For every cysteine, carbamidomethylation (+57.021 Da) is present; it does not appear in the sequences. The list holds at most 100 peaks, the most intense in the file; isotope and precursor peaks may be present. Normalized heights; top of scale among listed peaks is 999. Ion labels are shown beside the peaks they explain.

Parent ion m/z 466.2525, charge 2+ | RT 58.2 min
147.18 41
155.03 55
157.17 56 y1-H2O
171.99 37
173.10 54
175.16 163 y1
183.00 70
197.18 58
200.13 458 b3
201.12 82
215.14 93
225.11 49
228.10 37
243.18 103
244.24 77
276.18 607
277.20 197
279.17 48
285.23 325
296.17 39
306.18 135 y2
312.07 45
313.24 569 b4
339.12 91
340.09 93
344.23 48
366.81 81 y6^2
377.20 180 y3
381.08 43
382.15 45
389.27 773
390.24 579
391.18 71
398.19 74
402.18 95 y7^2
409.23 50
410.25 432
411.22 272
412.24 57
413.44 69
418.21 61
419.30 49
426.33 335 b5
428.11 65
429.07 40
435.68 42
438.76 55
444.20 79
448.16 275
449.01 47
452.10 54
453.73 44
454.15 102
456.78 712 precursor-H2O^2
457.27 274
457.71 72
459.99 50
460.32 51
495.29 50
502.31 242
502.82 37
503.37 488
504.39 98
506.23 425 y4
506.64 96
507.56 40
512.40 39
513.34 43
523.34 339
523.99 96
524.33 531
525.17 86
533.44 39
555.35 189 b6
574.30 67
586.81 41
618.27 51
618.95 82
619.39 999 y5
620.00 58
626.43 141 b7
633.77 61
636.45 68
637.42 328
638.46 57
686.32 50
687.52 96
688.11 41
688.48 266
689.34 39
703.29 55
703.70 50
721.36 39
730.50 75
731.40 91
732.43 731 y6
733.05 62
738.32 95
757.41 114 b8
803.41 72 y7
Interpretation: AGAILEAMR
Match probability: 0.95
Elemental formula: C39H70N12O12S
Precursor error: -5.6 ppm
Bonds covered: 7 of 8
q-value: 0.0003
Protein: Propionyl-CoA carboxylase alpha chain, mitochondrial (AB1Y20_020097, A0AB34JU76)
Taxon: Prymnesium parvum
Precursor neutral mass: 930.490 Da
Order taken from the database: A1-G2

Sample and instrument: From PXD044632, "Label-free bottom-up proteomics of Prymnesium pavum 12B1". Sample organism: Prymnesium parvum. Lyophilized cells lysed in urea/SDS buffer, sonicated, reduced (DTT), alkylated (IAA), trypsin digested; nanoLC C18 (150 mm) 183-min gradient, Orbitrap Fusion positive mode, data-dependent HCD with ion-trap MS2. Recorded for this sample: strain: 12B1; material: lyophilized cell pellet; extract: tryptic peptides (urea/SDS lysate). The peptides come from proteins digested with trypsin. How were the spectra acquired? On Orbitrap Fusion, using CID. MS2 resolution: low (0.5 m/z tolerance).